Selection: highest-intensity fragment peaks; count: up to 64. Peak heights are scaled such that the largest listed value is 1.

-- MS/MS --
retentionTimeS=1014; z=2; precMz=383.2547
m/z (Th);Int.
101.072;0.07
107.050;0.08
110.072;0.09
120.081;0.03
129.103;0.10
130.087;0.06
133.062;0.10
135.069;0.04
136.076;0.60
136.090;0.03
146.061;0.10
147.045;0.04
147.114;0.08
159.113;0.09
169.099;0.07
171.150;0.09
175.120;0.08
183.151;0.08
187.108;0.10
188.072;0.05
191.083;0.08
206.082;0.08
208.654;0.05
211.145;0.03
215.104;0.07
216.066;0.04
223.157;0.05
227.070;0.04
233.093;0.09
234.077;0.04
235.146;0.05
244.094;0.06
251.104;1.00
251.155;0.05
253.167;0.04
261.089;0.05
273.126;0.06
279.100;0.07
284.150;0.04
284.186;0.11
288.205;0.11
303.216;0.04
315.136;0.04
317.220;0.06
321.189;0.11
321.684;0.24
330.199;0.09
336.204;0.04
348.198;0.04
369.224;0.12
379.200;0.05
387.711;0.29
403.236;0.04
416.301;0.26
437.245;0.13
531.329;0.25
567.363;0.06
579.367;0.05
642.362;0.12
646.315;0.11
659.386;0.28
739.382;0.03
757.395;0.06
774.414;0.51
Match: VVHILGK
Assignment confidence: strong, 90%
Formula: C36H64N10O8; Error: +5.2 ppm; Bond coverage: 4 of 6; Source protein: Small ribosomal subunit protein uS13m (SWS2, P53937); Residues the ladder does not order: L5-G6
Marked peaks:
ion	m/z
imm(H)	110.07
y1-H2O	129.10
y1-NH3	130.09
y1	147.11
a2	171.15
y2-NH3	187.11
y5^2	284.19
y3	317.22
b3	336.20
y5	567.36

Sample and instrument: In terms of species, the sample is from Saccharomyces cerevisiae. Experimental condition: material: mitochondria; genotype: fmp40 deletion; method: Orbitrap Exploris 480, DDA positive mode. Proteolysis was carried out with trypsin. Fragmentation by HCD.